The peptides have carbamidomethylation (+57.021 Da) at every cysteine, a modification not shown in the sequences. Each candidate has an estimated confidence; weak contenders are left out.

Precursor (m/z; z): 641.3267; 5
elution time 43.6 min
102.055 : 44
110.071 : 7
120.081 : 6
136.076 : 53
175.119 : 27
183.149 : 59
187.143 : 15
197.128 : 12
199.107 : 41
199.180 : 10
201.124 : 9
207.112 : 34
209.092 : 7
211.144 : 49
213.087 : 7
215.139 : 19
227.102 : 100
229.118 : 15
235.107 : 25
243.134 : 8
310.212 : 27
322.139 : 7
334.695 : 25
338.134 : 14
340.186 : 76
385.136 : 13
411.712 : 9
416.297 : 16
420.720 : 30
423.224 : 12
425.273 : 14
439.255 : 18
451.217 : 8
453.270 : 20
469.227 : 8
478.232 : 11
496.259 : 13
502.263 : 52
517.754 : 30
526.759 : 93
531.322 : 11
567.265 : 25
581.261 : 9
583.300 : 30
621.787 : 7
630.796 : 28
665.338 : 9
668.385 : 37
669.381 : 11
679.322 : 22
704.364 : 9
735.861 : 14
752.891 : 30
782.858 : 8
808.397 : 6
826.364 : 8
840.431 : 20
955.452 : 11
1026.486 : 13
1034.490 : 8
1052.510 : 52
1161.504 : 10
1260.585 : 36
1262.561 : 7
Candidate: YASICQMHGIVPIVEPEILPDGDHDLKR
Certainty: 99%
Monoisotopic mass: 3201.5951 Da
Intensity explained: 86%
Precursor neutral mass: 3201.597 Da
Fragment matches: 227.102 -> int. EP, 526.759 -> y9++, 340.186 -> int. PEI, 183.149 -> int. PI-CO, 136.076 -> imm. Y, 1052.510 -> y9, 502.263 -> y13+++, 211.144 -> int. PI, 102.055 -> imm. E, 199.107 -> int. EP-CO, 668.385 -> y5, 1260.585 -> b11, 207.112 -> a2, 420.720 -> y7++, 752.891 -> y13++, 583.300 -> y10++, 517.754 -> y9-H2O++, 630.796 -> b11++, 175.119 -> y1, 310.212 -> int. IVP, 235.107 -> b2, 334.695 -> y5++, 679.322 -> b12++, 453.270 -> int. PEIL, 840.431 -> y7, 215.139 -> int. EI-CO, 439.255 -> int. PIVE, 416.297 -> y3, 229.118 -> int. VE, 735.861 -> b13++, 385.136 -> int. PDGD, 197.128 -> int. VP, 531.322 -> y4, 478.232 -> y8++, 955.452 -> y8, 201.124 -> int. SI, 704.364 -> y12++, 581.261 -> b10++, 411.712 -> y7-H2O++, 243.134 -> int. EI, 469.227 -> y8-H2O++, 322.139 -> b3, 621.787 -> b11-H2O++, 110.071 -> imm. H, 209.092 -> int. EP-H2O, 213.087 -> int. PD

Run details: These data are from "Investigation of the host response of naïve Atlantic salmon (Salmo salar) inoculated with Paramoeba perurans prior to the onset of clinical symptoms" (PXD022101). The sample derives from Salmo salar. Sample details: material: blood serum. Proteins were subjected to digestion with trypsin. Instrument and fragmentation method: Q Exactive, HCD.